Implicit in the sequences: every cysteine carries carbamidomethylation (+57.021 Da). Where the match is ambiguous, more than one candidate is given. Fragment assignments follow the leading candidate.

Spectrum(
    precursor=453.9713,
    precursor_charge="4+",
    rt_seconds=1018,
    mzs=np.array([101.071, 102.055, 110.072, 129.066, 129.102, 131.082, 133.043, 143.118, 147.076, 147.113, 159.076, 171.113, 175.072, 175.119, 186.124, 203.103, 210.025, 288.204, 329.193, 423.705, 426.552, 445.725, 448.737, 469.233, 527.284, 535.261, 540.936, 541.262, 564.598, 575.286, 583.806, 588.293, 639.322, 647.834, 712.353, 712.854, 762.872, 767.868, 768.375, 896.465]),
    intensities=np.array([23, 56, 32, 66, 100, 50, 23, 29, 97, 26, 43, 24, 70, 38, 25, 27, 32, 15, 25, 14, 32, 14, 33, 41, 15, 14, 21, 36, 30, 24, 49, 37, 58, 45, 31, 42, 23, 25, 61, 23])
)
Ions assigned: 101.07: imm Q, 102.06: imm E, 110.07: imm H, 147.08: a2, 175.07: b2, 175.12: y1, 288.20: y2, 448.74: y7 2+, 575.29: y10-NH3 2+, 583.81: y10 2+, 639.32: y11-NH3 2+, 647.83: y11 2+, 712.35: y12 2+, 712.85: y12 2+ M+1, 762.87: y13 2+, 768.38: y6, 896.47: y7
Call: SSNTEQNGVKDNNHLR, almost certain
Monoisotopic mass: 1811.8511 Da; Explained intensity: 49%; Protein match: Tudor domain-containing protein 3 (TDRD3, Q9H7E2); Location: 303-318; Organism: Homo sapiens; Residues whose order the peaks leave open: N7-V9, D11-H14

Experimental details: The sample comes from Homo sapiens. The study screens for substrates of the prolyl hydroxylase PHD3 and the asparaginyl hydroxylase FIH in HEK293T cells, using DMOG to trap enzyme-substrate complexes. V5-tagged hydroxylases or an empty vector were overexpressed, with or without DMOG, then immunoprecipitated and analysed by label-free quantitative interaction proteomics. Proteins were subjected to digestion with trypsin. Acquired with HCD fragmentation.